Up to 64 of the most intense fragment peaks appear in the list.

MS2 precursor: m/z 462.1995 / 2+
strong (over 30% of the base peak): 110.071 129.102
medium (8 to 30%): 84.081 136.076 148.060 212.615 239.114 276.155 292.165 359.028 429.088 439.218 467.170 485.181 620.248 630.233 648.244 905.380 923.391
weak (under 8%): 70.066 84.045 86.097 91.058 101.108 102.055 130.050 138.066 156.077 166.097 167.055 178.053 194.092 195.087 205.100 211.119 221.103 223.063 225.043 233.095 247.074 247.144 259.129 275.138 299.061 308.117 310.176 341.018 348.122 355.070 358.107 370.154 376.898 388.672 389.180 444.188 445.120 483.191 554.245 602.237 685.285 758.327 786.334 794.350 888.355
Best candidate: HTMDYKE (0.99)
Mods: none
Molecular formula: C39H58N10O14S
Precursor mass error: -1.1 ppm
Matched intensity: 56%
From protein: Serine/threonine-protein kinase Sgk3 (SGK3, Q96BR1)
Species: Homo sapiens
Order taken from the database: none
Peak labels:
immonium H	110.071
b4+	485.181
immonium K-NH3	84.081
b2+	239.114
b4-H2O+	467.170
y1+	148.060
internal YK	292.165
y2+	276.155
y3+	439.218
b5-H2O+	630.233
a5+	620.248
b5+	648.244
p+	923.391
immonium Y	136.076
internal TMD	348.122
immonium E	102.055
y1-H2O+	130.050
b6-H2O+	758.327
a2+	211.119
y6+	786.334
y2-NH3+	259.129
y4+	554.245
immonium E-H2O	84.045
y5+	685.285
b3+	370.154
b6++	388.672
immonium K	101.108
b2-H2O+	221.103
internal TM	233.095
internal TM-CO	205.100
internal MD	247.074

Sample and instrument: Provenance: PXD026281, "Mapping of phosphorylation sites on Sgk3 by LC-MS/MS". In terms of species, the sample is from Homo sapiens. Conditions of this sample: strain: Sf9 insect cells (expression host); material: purified recombinant Sgk3 protein; extract: GluC digest. The peptides come from proteins digested with Glu-C. Spectrometer: Q Exactive. The software merged each recognised isotope cluster into one peak at charge 1.